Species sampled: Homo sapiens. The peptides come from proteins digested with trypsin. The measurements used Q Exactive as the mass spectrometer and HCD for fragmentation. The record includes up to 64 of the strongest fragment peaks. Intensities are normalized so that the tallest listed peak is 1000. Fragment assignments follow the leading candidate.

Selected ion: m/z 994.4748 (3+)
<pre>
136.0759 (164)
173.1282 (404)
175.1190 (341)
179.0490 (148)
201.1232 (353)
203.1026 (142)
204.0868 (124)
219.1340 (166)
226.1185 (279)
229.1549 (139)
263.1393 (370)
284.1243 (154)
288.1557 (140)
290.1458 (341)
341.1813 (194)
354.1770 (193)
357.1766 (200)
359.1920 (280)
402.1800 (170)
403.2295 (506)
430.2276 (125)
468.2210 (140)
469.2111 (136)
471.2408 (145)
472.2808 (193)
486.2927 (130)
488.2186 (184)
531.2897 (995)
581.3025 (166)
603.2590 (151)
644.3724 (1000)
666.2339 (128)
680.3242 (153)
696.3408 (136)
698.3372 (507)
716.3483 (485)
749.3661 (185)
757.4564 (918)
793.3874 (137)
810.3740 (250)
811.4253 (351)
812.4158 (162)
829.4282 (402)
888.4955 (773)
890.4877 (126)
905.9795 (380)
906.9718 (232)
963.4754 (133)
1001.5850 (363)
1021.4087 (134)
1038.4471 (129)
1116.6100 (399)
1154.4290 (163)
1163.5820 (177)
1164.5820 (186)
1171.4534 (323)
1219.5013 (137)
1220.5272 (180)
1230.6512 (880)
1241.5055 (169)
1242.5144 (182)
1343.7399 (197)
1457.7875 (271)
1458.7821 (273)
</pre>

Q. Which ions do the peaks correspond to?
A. 175.12 is y1, 290.15 is y2, 403.23 is y3, 531.29 is y4, 644.37 is y5, 757.46 is y6, 888.50 is y7, 1001.59 is y8, 1116.61 is y9, 1230.65 is y10, 1343.74 is y11, 1457.79 is y12, 905.98 is y15(2+), 201.12 is b2, 288.16 is b3, 1171.45 is b11, 357.18 is b4-H2O, 488.22 is b5-H2O, 1154.43 is b11-NH3, 173.13 is a2, 226.12 is int(PQ), 354.18 is int(PQQ), 468.22 is int(PQQN), 581.30 is int(PQQNL), 136.08 is Y immonium, 1458.78 is y12+i

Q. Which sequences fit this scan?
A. SISSMSENGYDPQQNLNDLMLLQLDR 0.99